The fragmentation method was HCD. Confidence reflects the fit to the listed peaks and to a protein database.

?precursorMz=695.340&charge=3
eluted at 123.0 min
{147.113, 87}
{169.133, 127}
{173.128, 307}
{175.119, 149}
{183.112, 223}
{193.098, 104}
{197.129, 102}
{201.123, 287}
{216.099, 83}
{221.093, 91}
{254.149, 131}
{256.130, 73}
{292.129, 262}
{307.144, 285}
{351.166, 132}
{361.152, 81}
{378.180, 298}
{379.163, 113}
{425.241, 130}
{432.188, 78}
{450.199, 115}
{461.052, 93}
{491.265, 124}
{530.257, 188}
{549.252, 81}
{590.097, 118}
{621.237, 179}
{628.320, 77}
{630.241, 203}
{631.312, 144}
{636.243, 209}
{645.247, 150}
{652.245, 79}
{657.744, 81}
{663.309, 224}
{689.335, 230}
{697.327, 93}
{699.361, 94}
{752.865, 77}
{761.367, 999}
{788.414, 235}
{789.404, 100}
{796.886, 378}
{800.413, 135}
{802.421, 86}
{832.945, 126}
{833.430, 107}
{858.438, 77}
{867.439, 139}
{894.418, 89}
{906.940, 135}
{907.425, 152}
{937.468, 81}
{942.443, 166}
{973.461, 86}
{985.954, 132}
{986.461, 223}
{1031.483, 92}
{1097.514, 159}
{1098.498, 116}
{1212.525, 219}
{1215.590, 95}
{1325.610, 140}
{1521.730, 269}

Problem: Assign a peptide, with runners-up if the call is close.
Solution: ISAGYAPVLDC(+57.02)HTAHIAC(+57.02)K, secure, 99%

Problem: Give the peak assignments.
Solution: 147.11 y1 | 307.14 y2 | 378.18 y3 | 491.27 y4 | 628.32 y5 | 699.36 y6 | 800.41 y7 | 937.47 y8 | 549.25 y9²⁺ | 1212.53 y10 | 1325.61 y11 | 663.31 y11²⁺ | 1521.73 y13 | 761.37 y13²⁺ | 796.89 y14²⁺ | 942.44 y17²⁺ | 201.12 b2 | 361.15 y3-NH3 | 183.11 b2-H2O | 254.15 b3-H2O | 173.13 a2 | 689.34 precursor-H2O³⁺ | 169.13 int(PV-CO) | 193.10 int(GY-CO) | 197.13 int(PV) | 216.10 int(SAG) | 221.09 int(GY) | 292.13 int(AGY) | 379.16 int(SAGY) | 425.24 int(PVLD)

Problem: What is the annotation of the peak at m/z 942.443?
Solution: m/z 942.443 is labelled y17²⁺, which refers to the last 17 residues (AGYAPVLDCHTAHIACK), charge 2+.

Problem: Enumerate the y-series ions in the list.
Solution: y1, y2, y3, y4, y5, y6, y7, y8, y9, y10, y11, y13, y14 and y17.